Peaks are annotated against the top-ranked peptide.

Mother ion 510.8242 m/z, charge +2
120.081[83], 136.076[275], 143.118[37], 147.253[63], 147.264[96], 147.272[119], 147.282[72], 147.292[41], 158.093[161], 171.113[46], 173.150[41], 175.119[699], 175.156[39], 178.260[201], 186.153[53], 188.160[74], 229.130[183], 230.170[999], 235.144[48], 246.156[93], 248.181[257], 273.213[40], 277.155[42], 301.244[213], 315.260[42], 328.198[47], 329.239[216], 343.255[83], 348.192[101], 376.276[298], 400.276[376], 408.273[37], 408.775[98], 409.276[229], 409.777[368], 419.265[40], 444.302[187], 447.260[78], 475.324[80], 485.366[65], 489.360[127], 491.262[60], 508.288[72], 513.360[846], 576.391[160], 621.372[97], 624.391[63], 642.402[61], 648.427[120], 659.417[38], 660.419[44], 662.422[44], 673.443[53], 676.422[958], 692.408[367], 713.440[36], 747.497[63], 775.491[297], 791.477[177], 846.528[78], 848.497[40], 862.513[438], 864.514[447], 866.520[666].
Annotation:
- 136.08: Y immonium
- 143.12: VA-CO internal
- 158.09: y1-NH3
- 171.11: VA internal
- 175.12: y1
- 229.13: y2-NH3
- 230.17: tag ion
- 246.16: y2
- 277.16: LY internal
- 301.24: a1
- 328.20: y3-NH3
- 329.24: b1
- 348.19: ALY internal
- 400.28: b2
- 447.26: ALYV internal
- 485.37: a3
- 491.26: y4-NH3
- 508.29: y4
- 513.36: b3
- 621.37: y5
- 648.43: a4
- 676.42: b4
- 692.41: y6
- 747.50: a5
- 775.49: b5
- 846.53: b6
Top candidate: [TMT6plex]-VALYVAR [0.99]
Molecular formula: C45[13C]4H82N11[15N]O11
Error: +0.8 ppm
Matched intensity: 56%
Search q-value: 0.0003
Precursor neutral mass: 1019.634 Da
Order not fixed by the main ion series: none

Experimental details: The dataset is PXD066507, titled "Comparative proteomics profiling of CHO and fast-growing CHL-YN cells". The analysed material came from Cricetulus griseus. Conditions of this sample: tmt channels: CHO-K1-IgG cells, CHL-YN-IgG cells, lung tissue (triplicates); fraction: 12. Proteolytic enzyme: trypsin. For these measurements the instrument was Orbitrap Fusion Lumos and fragmentation was done by HCD.